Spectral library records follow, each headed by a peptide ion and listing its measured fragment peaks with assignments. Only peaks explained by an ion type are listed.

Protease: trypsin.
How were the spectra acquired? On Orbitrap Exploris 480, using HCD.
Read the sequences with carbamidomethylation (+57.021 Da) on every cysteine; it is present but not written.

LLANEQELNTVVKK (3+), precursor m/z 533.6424
101.071  15.1 Q immonium
102.055  34.9 E immonium
129.102  100.0 y1-18
130.086  12.6 y1-17
147.113  20.5 y1
199.180  62.7 a2
227.176  19.2 b2
275.206  9.1 y2
524.271  6.8 b5-17
574.393  6.4 y5
594.329  7.2 y10(2+)
651.361  15.0 y11(2+)
669.356  6.0 b6
678.365  11.1 y12-17(2+)
686.875  55.7 y12(2+)
688.436  6.1 y6
743.419  20.3 y13(2+)
801.526  8.9 y7
930.569  13.4 y8
1058.620  8.8 y9
Probability: 99%

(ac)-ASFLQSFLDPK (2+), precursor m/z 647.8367
101.071  9.4 Q immonium
120.081  100.0 F immonium
129.102  29.2 y1-18
130.086  5.8 y1-17
147.113  10.1 y1
183.076  3.5 b2-18
201.086  9.3 b2
207.113  13.5 internal SF-28
226.154  7.4 y2-18
235.107  14.4 internal SF
242.149  5.5 internal LQ
244.165  95.3 y2
320.160  10.8 a3
329.180  3.9 internal LQS
330.145  39.2 b3-18
348.154  42.6 b3
359.193  13.8 y3
376.185  4.4 internal FLD
461.236  16.9 b4
472.274  5.0 y4
619.336  10.9 y5
658.316  7.1 b6-18
676.335  3.6 b6
706.378  30.5 y6
816.430  6.8 y7-18
817.417  11.1 y7-17
834.437  37.2 y7
947.518  31.2 y8
1094.596  3.8 y9
Probability: 99%

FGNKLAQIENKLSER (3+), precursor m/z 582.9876
101.071  4.5 Q immonium
102.055  5.6 E immonium
120.081  100.0 F immonium
175.119  5.1 y1
200.103  2.5 internal AQ
205.097  4.3 b2
243.145  2.4 internal NK
319.140  2.3 b3
373.710  4.4 y6(2+)
380.209  3.2 b7(2+)
391.194  6.7 y3
443.261  13.0 internal NKLS
494.776  2.2 y8(2+)
504.276  13.1 y4
533.966  5.0 y14(3+)
558.287  61.7 b10(2+)
560.316  2.4 b5
576.983  2.3 precursor-18(3+)
577.313  12.5 precursor-17(3+)
594.321  7.5 y10(2+)
631.358  3.1 b6
632.370  4.5 y5
650.865  10.7 y11(2+)
714.913  5.1 y12(2+)
746.414  10.2 y6
759.413  7.6 b7
791.926  2.2 y14-17(2+)
800.441  4.5 y14(2+)
800.942  4.9 y14(2+) iso1
872.503  2.4 b8
875.458  8.4 y7
988.537  3.3 y8
1001.540  2.2 b9
Probability: 99%